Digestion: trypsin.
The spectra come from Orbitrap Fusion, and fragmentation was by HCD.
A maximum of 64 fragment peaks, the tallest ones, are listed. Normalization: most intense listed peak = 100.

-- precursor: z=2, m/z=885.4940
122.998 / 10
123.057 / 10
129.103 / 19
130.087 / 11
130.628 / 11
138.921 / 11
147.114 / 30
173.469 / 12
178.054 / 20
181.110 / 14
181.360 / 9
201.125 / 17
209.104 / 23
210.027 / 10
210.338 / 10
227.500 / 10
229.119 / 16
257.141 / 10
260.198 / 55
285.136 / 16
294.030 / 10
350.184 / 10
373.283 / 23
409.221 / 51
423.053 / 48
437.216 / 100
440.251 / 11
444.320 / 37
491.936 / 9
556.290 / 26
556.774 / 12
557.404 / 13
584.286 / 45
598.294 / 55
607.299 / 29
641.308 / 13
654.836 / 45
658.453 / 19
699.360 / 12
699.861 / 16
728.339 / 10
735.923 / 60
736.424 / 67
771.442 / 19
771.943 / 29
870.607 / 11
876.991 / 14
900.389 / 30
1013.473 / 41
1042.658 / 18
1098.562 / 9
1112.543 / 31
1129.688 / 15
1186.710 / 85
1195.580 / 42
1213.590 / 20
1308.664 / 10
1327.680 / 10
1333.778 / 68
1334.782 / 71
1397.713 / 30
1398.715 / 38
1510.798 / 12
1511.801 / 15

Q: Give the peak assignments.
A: 147.114 [y1+], 260.198 [y2+], 373.283 [y3+], 444.320 [y4+], 557.404 [y5+], 658.453 [y6+], 870.607 [y8+], 1042.658 [y10+], 1129.688 [y11+], 1186.710 [y12+], 1333.778 [y13+], 735.923 [y14++], 771.442 [y15++], 229.119 [b2+], 437.216 [b4+], 584.286 [b5+], 641.308 [b6+], 728.339 [b7+], 900.389 [b9+], 1013.473 [b10+], 1112.543 [b11+], 556.774 [b11++], 1213.590 [b12+], 607.299 [b12++], 1397.713 [b14+], 699.360 [b14++], 1510.798 [b15+], 129.103 [y1-H2O+], 130.087 [y1-NH3+], 1195.580 [b12-H2O+], 598.294 [b12-H2O++], 1308.664 [b13-H2O+], 654.836 [b13-H2O++], 201.125 [a2+], 409.221 [a4+], 556.290 [a5+], 876.991 [prec-NH3++], 181.110 [internal AH-CO], 209.104 [internal AH], 257.141 [internal HF-CO], 285.136 [internal HF], 699.861 [b14++ isotope], 736.424 [y14++ isotope], 771.943 [y15++ isotope], 1334.782 [y13+ isotope], 1398.715 [b14+ isotope], 1511.801 [b15+ isotope]

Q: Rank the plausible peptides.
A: DIAHFGSGDIVTIAILK
Confidence in the match: confident
Also possible: none

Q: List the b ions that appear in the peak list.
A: b2, b4, b5, b6, b7, b9, b10, b11, b12, b14 and b15.